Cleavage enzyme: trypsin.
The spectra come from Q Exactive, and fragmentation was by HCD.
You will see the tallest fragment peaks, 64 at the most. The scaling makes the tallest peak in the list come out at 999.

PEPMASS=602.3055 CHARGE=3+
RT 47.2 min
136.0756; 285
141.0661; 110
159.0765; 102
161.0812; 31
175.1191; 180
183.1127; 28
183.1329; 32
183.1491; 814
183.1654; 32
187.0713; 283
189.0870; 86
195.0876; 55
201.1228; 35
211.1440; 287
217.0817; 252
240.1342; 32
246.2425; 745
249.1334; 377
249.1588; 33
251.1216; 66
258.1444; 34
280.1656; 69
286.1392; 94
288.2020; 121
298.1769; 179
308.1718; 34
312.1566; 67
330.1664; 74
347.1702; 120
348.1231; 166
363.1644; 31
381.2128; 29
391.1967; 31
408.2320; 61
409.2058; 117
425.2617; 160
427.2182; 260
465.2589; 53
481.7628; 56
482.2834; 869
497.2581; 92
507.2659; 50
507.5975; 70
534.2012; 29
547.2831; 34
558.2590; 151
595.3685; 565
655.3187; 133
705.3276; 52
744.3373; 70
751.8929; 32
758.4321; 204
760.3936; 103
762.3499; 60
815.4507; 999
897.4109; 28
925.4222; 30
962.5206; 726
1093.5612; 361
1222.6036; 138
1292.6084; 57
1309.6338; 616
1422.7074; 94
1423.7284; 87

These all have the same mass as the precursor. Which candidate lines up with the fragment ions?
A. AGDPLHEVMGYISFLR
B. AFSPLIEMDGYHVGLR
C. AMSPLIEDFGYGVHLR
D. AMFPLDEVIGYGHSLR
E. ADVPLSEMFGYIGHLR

(E)
Matched fragment ions of the b and y series: 2 for A, 2 for B, 3 for C, 2 for D and 19 for E.

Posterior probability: 99%
Labelled peaks:
- 136.08: imm Y
- 159.08: a2
- 175.12: y1
- 183.11: int LS-18
- 183.15: int PL-28
- 187.07: b2
- 189.09: int SE-28
- 195.09: int GH
- 201.12: int LS
- 211.14: int PL
- 217.08: int SE
- 258.14: a3
- 280.17: int PLS-18
- 286.14: b3
- 288.20: y2
- 298.18: int PLS
- 308.17: int IGH
- 312.16: int DVP
- 330.17: int LSE
- 348.12: int SEM
- 391.20: int GYIG
- 408.23: y7^2
- 425.26: y3
- 427.22: int PLSE
- 465.26: y4-17
- 481.76: y8^2
- 482.28: y4
- 507.27: y13^3
- 507.60: y13^3 M+1
- 547.28: y9^2
- 558.26: int PLSEM
- 595.37: y5
- 655.32: y11^2
- 705.33: int PLSEMF
- 758.43: y6
- 760.39: y13^2
- 815.45: y7
- 962.52: y8
- 1093.56: y9
- 1222.60: y10
- 1292.61: y11-17
- 1309.63: y11
- 1422.71: y12